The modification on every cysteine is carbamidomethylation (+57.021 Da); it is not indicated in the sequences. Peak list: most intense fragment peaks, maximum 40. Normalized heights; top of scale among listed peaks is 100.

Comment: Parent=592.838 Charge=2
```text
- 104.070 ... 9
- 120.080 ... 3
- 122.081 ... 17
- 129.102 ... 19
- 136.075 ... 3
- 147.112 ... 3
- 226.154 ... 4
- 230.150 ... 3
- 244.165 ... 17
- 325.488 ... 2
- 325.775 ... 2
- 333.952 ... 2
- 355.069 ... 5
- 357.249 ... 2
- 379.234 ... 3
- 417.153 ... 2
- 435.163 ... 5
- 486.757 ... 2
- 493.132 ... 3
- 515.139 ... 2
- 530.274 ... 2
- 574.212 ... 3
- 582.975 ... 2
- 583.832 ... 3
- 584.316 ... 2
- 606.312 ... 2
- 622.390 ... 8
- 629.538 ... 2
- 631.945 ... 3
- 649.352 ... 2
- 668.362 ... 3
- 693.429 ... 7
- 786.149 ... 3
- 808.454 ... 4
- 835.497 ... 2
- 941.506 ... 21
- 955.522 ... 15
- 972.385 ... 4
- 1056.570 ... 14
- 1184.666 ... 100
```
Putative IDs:
  KTFDAPPALPK (99%)
Mods: none; Theoretical neutral mass: 1183.6601 Da; Bonds covered: 8 of 10; Order not fixed by the main ion series: P6-A8
Ion assignments: Imm-F 120.080; y1-H2O 129.102; y1 147.112; y2-H2O 226.154; b2 230.150; y2 244.165; y3 357.249; int PPAL 379.234; prec-H2O^2+ 583.832; y6 622.390; y7 693.429; y8 808.454; b9 941.506; y9 955.522; y10 1056.570; prec 1184.666

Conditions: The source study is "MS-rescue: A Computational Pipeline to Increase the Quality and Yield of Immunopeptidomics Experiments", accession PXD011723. The sample was taken from Homo sapiens. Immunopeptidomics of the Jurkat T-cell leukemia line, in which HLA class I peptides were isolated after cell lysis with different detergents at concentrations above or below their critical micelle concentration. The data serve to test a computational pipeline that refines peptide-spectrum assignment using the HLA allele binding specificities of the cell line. Peptides analyzed as is, no protease digest. Acquired on Orbitrap Fusion Lumos.